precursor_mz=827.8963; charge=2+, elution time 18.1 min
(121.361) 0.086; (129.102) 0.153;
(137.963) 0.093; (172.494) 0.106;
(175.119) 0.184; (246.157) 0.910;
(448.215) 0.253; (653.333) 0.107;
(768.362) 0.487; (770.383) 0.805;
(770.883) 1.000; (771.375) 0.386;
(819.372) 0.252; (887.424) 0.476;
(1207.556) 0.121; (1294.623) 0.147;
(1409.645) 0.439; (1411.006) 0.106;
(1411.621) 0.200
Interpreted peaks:
y1: 175.119
y2: 246.157
y4: 448.215
b6: 653.333
b7: 768.362
y14++: 770.383
y14++ iso1: 770.883
prec-NH3++: 819.372
y8: 887.424
b11: 1207.556
b12: 1294.623
b13: 1409.645
Peptide matches: {"DGIPNRDPLNDSDAR": "secure"}
Mods: none; Matched intensity: 82%; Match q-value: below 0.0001

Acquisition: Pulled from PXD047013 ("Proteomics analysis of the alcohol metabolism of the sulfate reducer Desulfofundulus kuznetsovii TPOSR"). Source species: Desulfofundulus sp. TPOSR. Conditions of this sample: strain: TPOSR (DSM 110707); genome: GCF_011393055.1; material: cells; treatment: lactate (20 mM) as electron donor; time: mid-exponential phase. Protein cleavage by trypsin. Spectra were recorded on Orbitrap Exploris 480 using HCD fragmentation.